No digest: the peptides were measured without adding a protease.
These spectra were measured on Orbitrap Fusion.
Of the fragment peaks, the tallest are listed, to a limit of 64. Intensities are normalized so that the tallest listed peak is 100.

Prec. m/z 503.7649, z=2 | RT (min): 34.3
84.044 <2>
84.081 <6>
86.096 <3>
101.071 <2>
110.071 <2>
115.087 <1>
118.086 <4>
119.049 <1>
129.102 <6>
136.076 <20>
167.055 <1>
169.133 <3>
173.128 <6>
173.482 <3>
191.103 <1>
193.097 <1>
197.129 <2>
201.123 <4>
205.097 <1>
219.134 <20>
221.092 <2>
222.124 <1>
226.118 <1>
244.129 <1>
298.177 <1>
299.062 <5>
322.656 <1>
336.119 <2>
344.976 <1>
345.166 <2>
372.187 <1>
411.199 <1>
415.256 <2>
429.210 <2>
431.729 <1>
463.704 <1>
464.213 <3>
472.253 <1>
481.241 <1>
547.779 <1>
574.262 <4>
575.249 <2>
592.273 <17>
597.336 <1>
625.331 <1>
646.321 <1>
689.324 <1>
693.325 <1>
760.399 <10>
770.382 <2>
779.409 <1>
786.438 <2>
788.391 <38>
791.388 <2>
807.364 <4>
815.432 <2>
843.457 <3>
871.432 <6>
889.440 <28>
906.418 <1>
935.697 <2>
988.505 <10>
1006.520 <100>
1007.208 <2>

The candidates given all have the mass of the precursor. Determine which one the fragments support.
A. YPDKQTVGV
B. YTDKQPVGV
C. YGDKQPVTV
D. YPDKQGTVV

C, sequence YGDKQPVTV. b and y ions matched in the spectrum: 3 for A, 3 for B, 13 for C and 5 for D.

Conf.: 99%
Labelled peaks:
84.044 → imm. Q-NH3
84.081 → imm. K-NH3
101.071 → imm. Q
118.086 → y1+
136.076 → imm. Y
169.133 → internal PV-CO
193.097 → a2+
197.129 → internal PV
201.123 → y2-H2O+
219.134 → y2+
221.092 → b2+
226.118 → internal QP
244.129 → internal DK
298.177 → internal PVT
336.119 → b3+
345.166 → b6++
372.187 → internal DKQ
415.256 → y4+
429.210 → internal GDKQ
464.213 → b4+
574.262 → b5-H2O+
575.249 → b5-NH3+
592.273 → b5+
689.324 → b6+
760.399 → a7+
770.382 → b7-H2O+
786.438 → y7+
788.391 → b7+
843.457 → y8+
871.432 → b8-H2O+
889.440 → b8+
1006.520 → precursor+